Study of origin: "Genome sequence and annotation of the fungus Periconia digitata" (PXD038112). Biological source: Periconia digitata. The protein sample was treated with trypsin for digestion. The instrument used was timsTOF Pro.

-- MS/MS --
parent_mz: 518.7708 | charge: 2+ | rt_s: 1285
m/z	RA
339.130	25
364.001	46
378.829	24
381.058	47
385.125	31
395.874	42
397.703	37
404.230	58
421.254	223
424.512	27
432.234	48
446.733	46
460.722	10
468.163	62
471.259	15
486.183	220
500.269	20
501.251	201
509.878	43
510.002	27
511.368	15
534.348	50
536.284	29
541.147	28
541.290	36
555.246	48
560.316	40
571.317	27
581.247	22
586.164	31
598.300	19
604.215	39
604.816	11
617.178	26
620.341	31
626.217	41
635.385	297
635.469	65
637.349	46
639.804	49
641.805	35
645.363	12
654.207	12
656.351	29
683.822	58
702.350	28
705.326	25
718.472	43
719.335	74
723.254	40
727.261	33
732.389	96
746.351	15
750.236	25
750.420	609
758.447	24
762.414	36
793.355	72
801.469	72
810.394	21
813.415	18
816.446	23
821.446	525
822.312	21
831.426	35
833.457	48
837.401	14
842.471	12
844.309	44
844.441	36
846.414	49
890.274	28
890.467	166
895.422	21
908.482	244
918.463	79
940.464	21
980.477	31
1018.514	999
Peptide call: QSADTLFVR (confidence 99%)
Calculated mass: 1035.5349 Da | Share of listed intensity explained: 40% | Bonds covered: 6 of 8 | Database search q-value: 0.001 | Taxon: Periconia digitata | Precursor neutral mass: 1035.527 Da | Residues the ladder does not order: F7-R9
Fragment assignments: 404.230 -> y3-NH3, 421.254 -> y3, 486.183 -> b5-NH3, 534.348 -> y4, 635.385 -> y5, 750.420 -> y6, 821.446 -> y7, 890.467 -> y8-H2O, 908.482 -> y8